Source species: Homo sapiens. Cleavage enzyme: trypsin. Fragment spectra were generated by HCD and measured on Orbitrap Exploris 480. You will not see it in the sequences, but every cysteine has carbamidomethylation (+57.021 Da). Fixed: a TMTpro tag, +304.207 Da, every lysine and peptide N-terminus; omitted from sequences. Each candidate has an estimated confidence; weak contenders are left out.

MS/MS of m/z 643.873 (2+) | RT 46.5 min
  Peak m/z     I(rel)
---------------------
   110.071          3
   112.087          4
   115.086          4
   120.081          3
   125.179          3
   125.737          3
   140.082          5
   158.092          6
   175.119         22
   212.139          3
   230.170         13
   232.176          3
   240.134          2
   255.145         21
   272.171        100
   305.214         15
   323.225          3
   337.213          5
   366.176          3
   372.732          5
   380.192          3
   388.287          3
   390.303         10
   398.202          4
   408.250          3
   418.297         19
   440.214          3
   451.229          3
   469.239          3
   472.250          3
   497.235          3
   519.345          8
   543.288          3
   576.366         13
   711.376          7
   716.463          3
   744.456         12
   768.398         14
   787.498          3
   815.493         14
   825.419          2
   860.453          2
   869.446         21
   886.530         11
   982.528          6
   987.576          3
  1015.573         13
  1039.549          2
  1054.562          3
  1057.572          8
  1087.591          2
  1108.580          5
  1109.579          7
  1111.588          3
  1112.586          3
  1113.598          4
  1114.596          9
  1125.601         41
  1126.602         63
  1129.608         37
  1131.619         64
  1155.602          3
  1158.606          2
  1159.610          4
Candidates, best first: {"LTGPAAAEPR": "very strong"}
Modified residues: only the fixed ones
Monoisotopic mass: 1285.7315 Da
Explained intensity: 49%
Cleavages seen: 8 of 9
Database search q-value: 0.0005
Protein match: Lysophosphatidylserine lipase ABHD12 (ABHD12, Q8N2K0)
Residues: 42-51
Peak annotations: imm(R-NH3) = 112.087, y1-NH3+ = 158.092, y1+ = 175.119, int(PAA) = 240.134, y2-NH3+ = 255.145, y2+ = 272.171, whole tag = 305.214, a1+ = 390.303, b1+ = 418.297, int(PAAAE) = 440.214, y4+ = 472.250, b2+ = 519.345, y5+ = 543.288, b3+ = 576.366, y7+ = 711.376, a5+ = 716.463, b5+ = 744.456, y8+ = 768.398, a6+ = 787.498, b6+ = 815.493, y9+ = 869.446, b7+ = 886.530, a8+ = 987.576, b8+ = 1015.573